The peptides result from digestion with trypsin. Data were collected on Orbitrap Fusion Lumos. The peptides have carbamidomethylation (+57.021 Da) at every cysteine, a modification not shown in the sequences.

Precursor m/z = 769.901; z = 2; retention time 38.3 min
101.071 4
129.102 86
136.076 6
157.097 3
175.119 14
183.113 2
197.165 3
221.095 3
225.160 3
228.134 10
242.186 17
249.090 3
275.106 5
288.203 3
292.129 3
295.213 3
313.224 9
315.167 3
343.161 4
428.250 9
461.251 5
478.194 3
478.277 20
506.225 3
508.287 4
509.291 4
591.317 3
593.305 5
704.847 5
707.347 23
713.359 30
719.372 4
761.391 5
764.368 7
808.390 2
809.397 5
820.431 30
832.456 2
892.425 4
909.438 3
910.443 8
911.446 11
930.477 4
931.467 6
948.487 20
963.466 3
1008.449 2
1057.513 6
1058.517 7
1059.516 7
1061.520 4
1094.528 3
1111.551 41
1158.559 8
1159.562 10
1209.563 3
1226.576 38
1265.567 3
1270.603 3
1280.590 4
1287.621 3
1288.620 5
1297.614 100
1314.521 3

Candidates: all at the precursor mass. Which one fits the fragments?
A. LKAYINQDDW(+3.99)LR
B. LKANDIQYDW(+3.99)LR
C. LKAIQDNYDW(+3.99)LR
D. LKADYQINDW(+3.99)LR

Result: D, LKADYQINDW(+3.99)LR. Matches (b and y ions) = 10 for A, 10 for B, 10 for C and 18 for D.

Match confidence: highly likely
Matched peaks: Imm-Q (101.071); Imm-Y (136.076); y1 (175.119); b2-NH3 (225.160); internal-IN (228.134); b2 (242.186); y2 (288.203); internal-YQ (292.129); b3-H2O (295.213); b3 (313.224); internal-KAD (315.167); internal-IND (343.161); b4 (428.250); y3-NH3 (461.251); internal-ADYQ (478.194); y3 (478.277); b5 (591.317); y4 (593.305); y11-NH3++ (704.847); y5 (707.347); y11++ (713.359); b6 (719.372); p-NH3++ (761.391); y6 (820.431); b7 (832.456); y7-H2O (930.477); y7-NH3 (931.467); y7 (948.487); b9 (1061.520); y8-NH3 (1094.528); y8 (1111.551); y9-NH3 (1209.563); y9 (1226.576); y10-NH3 (1280.590); y10 (1297.614)